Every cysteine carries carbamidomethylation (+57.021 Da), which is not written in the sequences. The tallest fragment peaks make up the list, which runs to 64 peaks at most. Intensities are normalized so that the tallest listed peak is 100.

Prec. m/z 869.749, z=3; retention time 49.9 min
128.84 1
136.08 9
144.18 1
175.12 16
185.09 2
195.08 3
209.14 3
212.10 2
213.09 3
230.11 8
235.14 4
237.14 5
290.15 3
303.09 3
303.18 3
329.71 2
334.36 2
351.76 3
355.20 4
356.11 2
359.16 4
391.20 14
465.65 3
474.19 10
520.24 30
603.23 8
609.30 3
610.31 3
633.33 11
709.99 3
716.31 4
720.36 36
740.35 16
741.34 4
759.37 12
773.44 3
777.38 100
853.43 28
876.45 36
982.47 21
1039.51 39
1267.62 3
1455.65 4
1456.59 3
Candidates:
#1 HVVGSEMIETQEDIYVGSIETDR - 99%
Modified residues: none
Calculated mass: 2606.2170 Da
Share of listed intensity explained: 87%
Bond coverage: 16 of 22
Order not shown by the fragments: H1-V2, V3-E6, T10-E12
What each peak is:
175.12 y1+
290.15 y2+
391.20 y3+
520.24 y4+
633.33 y5+
720.36 y6+
777.38 y7+
876.45 y8+
1039.51 y9+
1267.62 y11+
237.14 b2+
609.30 b6+
740.35 b7+
853.43 b8+
982.47 b9+
1455.65 b13+
759.37 y7-H2O+
209.14 a2+
212.10 int. TQ-H2O
230.11 int. TQ
359.16 int. ETQ
474.19 int. TQED
136.08 Y immonium

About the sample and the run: organism=Homo sapiens. For these spectra the fragmentation method was HCD.